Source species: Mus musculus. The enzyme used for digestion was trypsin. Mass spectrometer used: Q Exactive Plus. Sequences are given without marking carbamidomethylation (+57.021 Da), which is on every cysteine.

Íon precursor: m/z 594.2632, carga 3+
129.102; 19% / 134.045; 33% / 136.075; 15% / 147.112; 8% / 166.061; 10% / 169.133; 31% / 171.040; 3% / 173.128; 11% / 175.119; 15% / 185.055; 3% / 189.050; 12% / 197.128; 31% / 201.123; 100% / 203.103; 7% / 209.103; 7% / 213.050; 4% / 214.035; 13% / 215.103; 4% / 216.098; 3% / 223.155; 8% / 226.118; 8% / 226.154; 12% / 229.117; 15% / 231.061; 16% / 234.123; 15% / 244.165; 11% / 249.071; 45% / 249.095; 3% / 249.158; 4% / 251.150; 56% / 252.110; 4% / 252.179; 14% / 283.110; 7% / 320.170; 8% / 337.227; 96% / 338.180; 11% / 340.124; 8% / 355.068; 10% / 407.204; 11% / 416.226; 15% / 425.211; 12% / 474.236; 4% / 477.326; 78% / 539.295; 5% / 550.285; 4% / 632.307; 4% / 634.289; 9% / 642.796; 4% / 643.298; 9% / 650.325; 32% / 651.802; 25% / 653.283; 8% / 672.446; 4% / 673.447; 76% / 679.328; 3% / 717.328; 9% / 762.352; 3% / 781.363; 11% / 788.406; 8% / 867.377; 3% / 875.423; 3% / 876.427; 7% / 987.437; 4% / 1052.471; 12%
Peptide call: LHSSPQMAAQHNMVDD
ID confidence: high, 99%
PTMs: none | Formula: C72H113N23O26S2 | Mass error: +0.5 ppm | Cleavages seen: 9 of 15 | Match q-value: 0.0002 | Organism: Mus musculus | Observed mass: 1779.768 Da | Termini: one end was not made by the enzyme | Order taken from the database: L1-H2, P5-Q6, A8-N12
Peak annotations: 134.05 y1, 249.07 y2, 251.15 b2, 338.18 b3, 425.21 b4, 650.33 b6, 781.36 b7, 651.80 b12++, 717.33 b13++, 231.06 y2-H2O, 320.17 b3-H2O, 407.20 b4-H2O, 632.31 b6-H2O, 642.80 b12-H2O++, 223.16 a2